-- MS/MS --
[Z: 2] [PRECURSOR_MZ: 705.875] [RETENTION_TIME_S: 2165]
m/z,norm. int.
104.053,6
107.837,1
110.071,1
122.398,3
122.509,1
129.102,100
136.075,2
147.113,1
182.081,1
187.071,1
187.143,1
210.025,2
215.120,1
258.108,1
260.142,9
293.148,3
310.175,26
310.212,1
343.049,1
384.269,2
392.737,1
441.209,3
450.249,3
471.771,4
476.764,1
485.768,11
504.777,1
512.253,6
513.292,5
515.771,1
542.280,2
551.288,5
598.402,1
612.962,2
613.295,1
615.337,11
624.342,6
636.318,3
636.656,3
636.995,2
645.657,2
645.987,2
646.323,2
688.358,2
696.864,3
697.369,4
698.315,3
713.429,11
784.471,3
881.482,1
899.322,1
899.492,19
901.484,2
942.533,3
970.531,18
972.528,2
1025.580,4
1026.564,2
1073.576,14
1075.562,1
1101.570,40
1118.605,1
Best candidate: VKRLTDADAMKY
Chance of being right: 0.98
Modified residues: none; Elemental formula: C61H103N17O19S; Monoisotopic mass: 1409.7337 Da; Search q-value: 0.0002; Precursor neutral mass: 1409.735 Da
Interpreted peaks:
- 104.053: M immonium
- 136.075: Y immonium
- 182.081: y1
- 187.071: internal-DA
- 258.108: internal-ADA
- 260.142: internal-MK
- 293.148: y2-NH3
- 310.175: y2
- 384.269: b3
- 392.737: b7(2+)
- 450.249: b8(2+)
- 476.764: b9-H2O(2+)
- 485.768: b9(2+)
- 512.253: y4
- 542.280: b10-H2O(2+)
- 551.288: b10(2+)
- 598.402: b5
- 615.337: b11(2+)
- 696.864: p-H2O(2+)
- 697.369: p-H2O(2+) 13C
- 698.315: y6
- 713.429: b6
- 784.471: b7
- 881.482: b8-H2O
- 899.492: b8
- 942.533: a9
- 970.531: b9
- 1073.576: a10
- 1101.570: b10

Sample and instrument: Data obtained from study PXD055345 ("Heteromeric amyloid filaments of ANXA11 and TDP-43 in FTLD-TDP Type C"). Species of origin: Homo sapiens. Experimental condition: material: prefrontal cortex, sarkosyl-insoluble filament extract; clinical group: FTLD-TDP type C; extract: sarkosyl-insoluble, chymotrypsin digest; fraction: 4. Cleavage enzyme: chymotrypsin. MS2 spectra: HCD, acquired on Q Exactive Plus.